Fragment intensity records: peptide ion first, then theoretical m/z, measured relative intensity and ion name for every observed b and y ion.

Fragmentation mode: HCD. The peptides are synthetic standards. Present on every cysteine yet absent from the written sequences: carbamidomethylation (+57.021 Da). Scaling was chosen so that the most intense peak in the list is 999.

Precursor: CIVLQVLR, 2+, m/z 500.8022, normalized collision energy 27
> 175.119[60] [y_1]
> 274.122[559] [b_2]
> 288.203[50] [y_2]
> 314.711[10] [y_5++]
> 364.245[10] [y_6++]
> 373.190[220] [b_3]
> 387.271[90] [y_3]
> 486.274[20] [b_4]
> 515.330[240] [y_4]
> 628.414[480] [y_5]
> 727.482[999] [y_6]
> 840.567[30] [y_7]

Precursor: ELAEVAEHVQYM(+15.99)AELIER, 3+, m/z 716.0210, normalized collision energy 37
> 175.119[979] [y_1]
> 243.134[999] [b_2]
> 304.162[326] [y_2]
> 314.171[367] [b_3]
> 417.246[387] [y_3]
> 439.226[20] [y_7++]
> 443.214[82] [b_4]
> 530.330[836] [y_4]
> 542.282[20] [b_5]
> 659.372[428] [y_5]
> 702.851[265] [y_11++]
> 730.409[938] [y_6]
> 767.372[20] [y_12++]
> 802.891[102] [y_13++]
> 852.425[82] [y_14++]
> 865.409[61] [b_15++]
> 877.445[224] [y_7]
> 879.421[61] [b_8]
> 916.946[20] [y_15++]
> 952.465[41] [y_16++]
> 1040.508[265] [y_8]
> 1168.567[530] [y_9]
> 1267.635[245] [y_10]
> 1269.611[61] [b_11]
> 1404.694[41] [y_11]

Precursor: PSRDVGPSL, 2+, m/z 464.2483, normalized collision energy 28
> 132.102[170] [y_1]
> 185.092[80] [b_2]
> 219.134[40] [y_2]
> 228.614[20] [b_4++]
> 306.659[120] [b_6++]
> 316.187[190] [y_3]
> 341.193[140] [b_3]
> 355.185[310] [b_7++]
> 373.208[90] [y_4]
> 398.701[440] [b_8++]
> 456.220[130] [b_4]
> 472.277[10] [y_5]
> 555.289[230] [b_5]
> 612.310[999] [b_6]
> 743.405[60] [y_7]
> 796.395[300] [b_8]
> 830.437[210] [y_8]

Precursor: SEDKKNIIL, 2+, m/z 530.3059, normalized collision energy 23
> 132.102[40] [y_1]
> 217.082[150] [b_2]
> 245.186[130] [y_2]
> 332.109[60] [b_3]
> 364.755[10] [y_6++]
> 408.217[100] [b_7++]
> 422.269[140] [y_7++]
> 464.759[999] [b_8++]
> 486.790[20] [y_8++]
> 702.342[30] [b_6]
> 728.503[30] [y_6]
> 815.426[210] [b_7]
> 843.530[70] [y_7]
> 928.510[40] [b_8]

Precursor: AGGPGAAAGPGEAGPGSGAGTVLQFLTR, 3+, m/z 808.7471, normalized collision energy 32
> 129.066[40] [b_2]
> 175.119[220] [y_1]
> 186.087[20] [b_3]
> 276.167[270] [y_2]
> 283.140[100] [b_4]
> 340.162[150] [b_5]
> 389.251[120] [y_3]
> 411.199[470] [b_6]
> 482.236[410] [b_7]
> 489.293[30] [y_8++]
> 536.319[360] [y_4]
> 553.273[420] [b_8]
> 610.294[240] [b_9]
> 664.378[460] [y_5]
> 702.386[310] [y_14++]
> 707.347[30] [b_10]
> 730.896[110] [y_15++]
> 777.462[999] [y_6]
> 876.530[360] [y_7]
> 893.411[290] [b_12]
> 907.973[110] [y_19++]
> 936.484[110] [y_20++]
> 964.448[190] [b_13]
> 977.578[270] [y_8]
> 1021.470[380] [b_14]
> 1034.599[769] [y_9]
> 1105.636[230] [y_10]
> 1162.658[350] [y_11]
> 1175.544[40] [b_16]
> 1249.690[100] [y_12]
> 1262.576[30] [b_17]
> 1306.711[100] [y_13]
> 1390.635[40] [b_19]
> 1403.764[120] [y_14]
> 1717.887[20] [y_18]

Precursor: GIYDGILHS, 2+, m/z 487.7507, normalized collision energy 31
> 171.113[300] [b_2]
> 243.109[999] [y_2]
> 334.176[20] [b_3]
> 356.193[500] [y_3]
> 402.698[50] [y_7++]
> 449.203[120] [b_4]
> 469.277[80] [y_4]
> 526.298[579] [y_5]
> 641.325[649] [y_6]
> 804.389[839] [y_7]

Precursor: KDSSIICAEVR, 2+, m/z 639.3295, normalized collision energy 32
> 175.119[210] [y_1]
> 244.129[280] [b_2]
> 274.187[480] [y_2]
> 331.161[110] [b_3]
> 403.230[40] [y_3]
> 418.193[50] [b_4]
> 474.267[120] [y_4]
> 531.277[140] [b_5]
> 634.298[649] [y_5]
> 644.361[90] [b_6]
> 747.382[999] [y_6]
> 804.392[20] [b_7]
> 860.466[310] [y_7]
> 875.429[30] [b_8]
> 947.498[330] [y_8]
> 1004.472[100] [b_9]
> 1034.530[849] [y_9]
> 1103.540[20] [b_10]
> 1149.557[949] [y_10]